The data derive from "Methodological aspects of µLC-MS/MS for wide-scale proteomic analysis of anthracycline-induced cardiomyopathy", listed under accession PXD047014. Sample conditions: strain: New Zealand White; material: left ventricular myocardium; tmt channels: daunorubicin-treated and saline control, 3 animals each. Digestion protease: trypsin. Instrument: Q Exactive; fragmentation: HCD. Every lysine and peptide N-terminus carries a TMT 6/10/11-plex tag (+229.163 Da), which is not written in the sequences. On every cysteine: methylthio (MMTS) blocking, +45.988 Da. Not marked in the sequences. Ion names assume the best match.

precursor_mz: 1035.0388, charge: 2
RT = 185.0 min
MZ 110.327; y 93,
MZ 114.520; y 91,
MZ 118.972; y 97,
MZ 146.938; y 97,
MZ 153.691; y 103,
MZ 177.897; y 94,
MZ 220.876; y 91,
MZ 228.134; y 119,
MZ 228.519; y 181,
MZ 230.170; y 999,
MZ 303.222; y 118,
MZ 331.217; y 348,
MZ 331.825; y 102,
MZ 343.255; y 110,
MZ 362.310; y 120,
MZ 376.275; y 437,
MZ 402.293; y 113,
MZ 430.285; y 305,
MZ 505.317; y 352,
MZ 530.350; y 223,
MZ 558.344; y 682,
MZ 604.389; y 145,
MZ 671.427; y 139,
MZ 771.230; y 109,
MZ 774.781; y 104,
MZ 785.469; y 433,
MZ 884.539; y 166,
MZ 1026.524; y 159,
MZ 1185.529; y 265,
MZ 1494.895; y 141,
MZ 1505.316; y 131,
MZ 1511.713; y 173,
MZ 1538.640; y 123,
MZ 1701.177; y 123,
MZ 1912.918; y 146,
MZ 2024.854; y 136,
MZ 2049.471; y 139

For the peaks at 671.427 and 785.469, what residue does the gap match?
The two peaks differ by 114.042; this matches asparagine (N), residue mass 114.043.

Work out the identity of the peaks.
376.275 is y1+ +K, 505.317 is y2+ +E, 604.389 is y3+ +V, 1185.529 is y8+, 1511.713 is y11+ +LNV, 331.217 is b1+ +T, 430.285 is b2+ +V, 558.344 is b3+ +Q, 671.427 is b4+ +L, 785.469 is b5+ +N, 884.539 is b6+ +V, 303.222 is a1+, 402.293 is a2+, 530.350 is a3+, 1026.524 is precursor-NH3++, 228.134 is internal-VQ, 230.170 is tag ion

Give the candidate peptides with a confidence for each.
{"TVQLNVCSSEEVEK": "99%"}

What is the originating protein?
D-beta-hydroxybutyrate dehydrogenase, mitochondrial (BDH1, G1SZ23), residues 109 to 122.

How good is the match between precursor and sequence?
Error +2.1 ppm vs. calculated m/z 1035.0366.

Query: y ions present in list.
y1, y2, y3, y8 and y11.

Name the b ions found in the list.
b1, b2, b3, b4, b5 and b6.